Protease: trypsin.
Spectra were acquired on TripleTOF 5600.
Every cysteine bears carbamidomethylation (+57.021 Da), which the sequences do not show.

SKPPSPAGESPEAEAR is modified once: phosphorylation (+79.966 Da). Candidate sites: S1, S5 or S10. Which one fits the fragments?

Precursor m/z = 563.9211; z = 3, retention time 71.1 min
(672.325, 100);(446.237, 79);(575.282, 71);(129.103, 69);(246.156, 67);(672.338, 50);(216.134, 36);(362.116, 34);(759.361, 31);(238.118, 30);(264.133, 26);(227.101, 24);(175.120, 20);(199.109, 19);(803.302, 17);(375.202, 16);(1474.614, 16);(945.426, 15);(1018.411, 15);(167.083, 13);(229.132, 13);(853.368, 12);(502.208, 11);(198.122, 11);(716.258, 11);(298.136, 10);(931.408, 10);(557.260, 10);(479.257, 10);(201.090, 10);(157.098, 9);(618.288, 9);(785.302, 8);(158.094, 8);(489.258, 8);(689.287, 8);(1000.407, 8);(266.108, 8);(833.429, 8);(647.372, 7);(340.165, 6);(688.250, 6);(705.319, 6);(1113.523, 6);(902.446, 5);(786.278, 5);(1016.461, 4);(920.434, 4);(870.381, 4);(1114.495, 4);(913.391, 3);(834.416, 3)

S5 is the site: SKPPS[Phospho]PAGESPEAEAR. What is seen for b3^2+ at 157.098, b2 at 216.134 and y14 at 1474.614 fits S5 and does not fit S1. Placement on S5 fits y7 at 759.361, b9 at 931.408 and y9 at 945.426; placement on S10 does not.

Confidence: 0.98
Fragment assignments:
  157.10 b3^2+
  158.09 y1-17
  175.12 y1
  198.12 b2-18
  199.11 b2-17
  216.13 b2
  227.10 PE internal
  229.13 y2-17
  246.16 y2
  375.20 y3
  446.24 y4
  479.26 b5-98
  557.26 y11^2+
  575.28 y5
  672.33 y6
  689.29 y13^2+
  759.36 y7
  833.43 b9-98
  870.38 y8-18
  913.39 b9-18
  920.43 b10-98
  931.41 b9
  945.43 y9
  1000.41 b10-18
  1016.46 y10
  1018.41 b10
  1113.52 y11
  1474.61 y14